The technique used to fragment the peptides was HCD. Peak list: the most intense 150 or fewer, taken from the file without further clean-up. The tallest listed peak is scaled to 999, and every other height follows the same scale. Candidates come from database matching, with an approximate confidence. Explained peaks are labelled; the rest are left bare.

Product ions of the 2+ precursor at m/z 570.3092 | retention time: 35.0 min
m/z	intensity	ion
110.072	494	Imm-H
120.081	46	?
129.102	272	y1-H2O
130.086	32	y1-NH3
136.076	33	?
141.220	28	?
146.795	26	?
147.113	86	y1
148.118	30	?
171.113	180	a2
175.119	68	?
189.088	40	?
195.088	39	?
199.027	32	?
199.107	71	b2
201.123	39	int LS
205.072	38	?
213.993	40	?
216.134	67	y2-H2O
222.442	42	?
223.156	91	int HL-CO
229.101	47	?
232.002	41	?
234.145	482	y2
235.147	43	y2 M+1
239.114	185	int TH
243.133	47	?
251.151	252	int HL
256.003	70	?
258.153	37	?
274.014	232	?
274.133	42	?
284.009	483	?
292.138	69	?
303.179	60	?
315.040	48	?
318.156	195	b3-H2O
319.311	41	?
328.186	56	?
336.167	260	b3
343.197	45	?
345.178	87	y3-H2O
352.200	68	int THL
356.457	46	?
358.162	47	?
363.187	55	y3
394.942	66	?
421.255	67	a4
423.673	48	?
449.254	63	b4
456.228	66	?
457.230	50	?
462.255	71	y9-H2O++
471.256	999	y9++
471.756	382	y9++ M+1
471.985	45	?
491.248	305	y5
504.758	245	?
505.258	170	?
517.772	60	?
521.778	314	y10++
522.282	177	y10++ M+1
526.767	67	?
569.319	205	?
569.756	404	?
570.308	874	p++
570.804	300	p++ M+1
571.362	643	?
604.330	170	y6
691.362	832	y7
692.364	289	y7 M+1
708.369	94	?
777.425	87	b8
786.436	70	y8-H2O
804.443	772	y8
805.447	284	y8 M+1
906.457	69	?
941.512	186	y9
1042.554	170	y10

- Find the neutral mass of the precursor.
  By the relation M = (m/z − 1.00728) × 2, M is 1138.604 Da.

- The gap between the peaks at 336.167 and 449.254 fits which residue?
  Spacing 113.087 -> leucine or isoleucine (L/I), residue mass 113.084.

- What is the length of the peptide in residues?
  Peptide length = 11 residues.

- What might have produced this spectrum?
  PTHLSLGAESK, 0.99

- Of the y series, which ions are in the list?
  y1, y2, y3, y5, y6, y7, y8, y9 and y10.

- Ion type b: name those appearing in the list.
  b2, b3, b4 and b8.